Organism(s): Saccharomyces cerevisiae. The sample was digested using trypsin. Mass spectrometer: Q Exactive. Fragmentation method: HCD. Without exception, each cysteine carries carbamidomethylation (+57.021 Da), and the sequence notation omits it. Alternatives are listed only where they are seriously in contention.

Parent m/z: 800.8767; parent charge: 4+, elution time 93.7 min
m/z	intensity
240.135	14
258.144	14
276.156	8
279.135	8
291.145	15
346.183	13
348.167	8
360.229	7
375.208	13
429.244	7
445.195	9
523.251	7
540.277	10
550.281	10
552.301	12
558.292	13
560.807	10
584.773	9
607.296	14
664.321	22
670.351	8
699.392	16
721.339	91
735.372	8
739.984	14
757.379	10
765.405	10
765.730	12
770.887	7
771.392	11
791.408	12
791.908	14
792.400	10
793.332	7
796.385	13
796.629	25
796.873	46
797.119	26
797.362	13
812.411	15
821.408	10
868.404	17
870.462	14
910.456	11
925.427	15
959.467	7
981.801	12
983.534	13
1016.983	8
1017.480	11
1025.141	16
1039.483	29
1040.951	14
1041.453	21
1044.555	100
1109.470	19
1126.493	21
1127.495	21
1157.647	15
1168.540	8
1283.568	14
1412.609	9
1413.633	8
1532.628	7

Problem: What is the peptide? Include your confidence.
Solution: KEALEEGIIHSDFATFEDEEDDKYIEK
Confidence in the match: near certain

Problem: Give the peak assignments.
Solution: 276.156 [y2]; 552.301 [y4]; 910.456 [y7]; 1039.483 [y8]; 1168.540 [y9]; 584.773 [y9++]; 1283.568 [y10]; 1412.609 [y11]; 1040.951 [y17++]; 1109.470 [y18++]; 739.984 [y18+++]; 981.801 [y25+++]; 258.144 [b2]; 757.379 [b7]; 870.462 [b8]; 983.534 [b9]; 560.807 [b10++]; 735.372 [b13++]; 770.887 [b14++]; 821.408 [b15++]; 959.467 [b17++]; 1016.983 [b18++]; 721.339 [b19+++]; 240.135 [b2-H2O]; 812.411 [b15-H2O++]; 796.385 [precursor-H2O++++]; 796.629 [precursor-NH3++++]; 771.392 [b14++ isotope]; 796.873 [precursor-NH3++++ isotope]; 797.119 [precursor-NH3++++ 2nd isotope]; 797.362 [precursor-NH3++++ 3rd isotope]; 1017.480 [b18++ isotope]; 1041.453 [y17++ isotope]

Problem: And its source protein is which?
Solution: 25S rRNA (cytosine(2870)-C(5))-methyltransferase (NOP2, P40991), residues 570 to 596.

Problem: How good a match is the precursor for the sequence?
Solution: The error is +1.7 ppm, given a calculated m/z of 800.8753.

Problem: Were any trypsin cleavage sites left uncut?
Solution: 2: after K1 and K23.